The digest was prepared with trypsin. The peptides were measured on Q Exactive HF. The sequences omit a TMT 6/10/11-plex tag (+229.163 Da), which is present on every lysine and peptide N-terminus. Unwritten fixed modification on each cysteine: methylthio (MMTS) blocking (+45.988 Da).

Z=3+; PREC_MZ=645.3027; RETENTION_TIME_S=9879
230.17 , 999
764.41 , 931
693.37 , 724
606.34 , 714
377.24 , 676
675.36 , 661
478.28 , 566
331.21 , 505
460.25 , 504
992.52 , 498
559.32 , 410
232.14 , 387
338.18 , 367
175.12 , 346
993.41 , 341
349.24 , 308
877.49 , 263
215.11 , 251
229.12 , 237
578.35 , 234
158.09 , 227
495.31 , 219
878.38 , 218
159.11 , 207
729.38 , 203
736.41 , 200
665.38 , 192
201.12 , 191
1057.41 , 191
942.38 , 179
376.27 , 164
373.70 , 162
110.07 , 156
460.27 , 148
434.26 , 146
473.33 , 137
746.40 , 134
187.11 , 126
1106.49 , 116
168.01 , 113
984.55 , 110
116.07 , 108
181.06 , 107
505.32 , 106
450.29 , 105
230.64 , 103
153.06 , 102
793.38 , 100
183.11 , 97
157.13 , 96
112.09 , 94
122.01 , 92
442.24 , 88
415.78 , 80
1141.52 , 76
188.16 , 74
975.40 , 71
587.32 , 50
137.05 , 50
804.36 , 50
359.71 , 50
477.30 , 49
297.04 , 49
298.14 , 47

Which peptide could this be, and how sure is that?
FTQSALDCM[+15.9949]SVEVGR
Certainty: very high
Close rivals: none

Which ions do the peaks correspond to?
- 175.12: y1+
- 232.14: y2+
- 331.21: y3+
- 460.25: y4+
- 559.32: y5+
- 793.38: y7+
- 942.38: y8+
- 1057.41: y9+
- 377.24: b1+
- 478.28: b2+
- 606.34: b3+
- 693.37: b4+
- 764.41: b5+
- 877.49: b6+
- 992.52: b7+
- 1141.52: b8+
- 158.09: y1-NH3+
- 215.11: y2-NH3+
- 442.24: y4-H2O+
- 729.38: y7-CH4SO+
- 878.38: y8-CH4SO+
- 993.41: y9-CH4SO+
- 1106.49: y10-CH4SO+
- 460.27: b2-H2O+
- 675.36: b4-H2O+
- 746.40: b5-H2O+
- 349.24: a1+
- 450.29: a2+
- 578.35: a3+
- 665.38: a4+
- 736.41: a5+
- 159.11: int SV-CO
- 187.11: int SV
- 201.12: int LD-CO
- 229.12: int LD
- 297.04: int CM[+15.9949]
- 112.09: R-NH3 immonium
- 230.17: intact tag

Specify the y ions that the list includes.
y1, y2, y3, y4, y5, y7, y8 and y9.

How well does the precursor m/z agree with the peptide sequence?
-4.3 ppm, based on a calculated m/z of 645.3055.

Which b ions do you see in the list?
b1, b2, b3, b4, b5, b6, b7 and b8.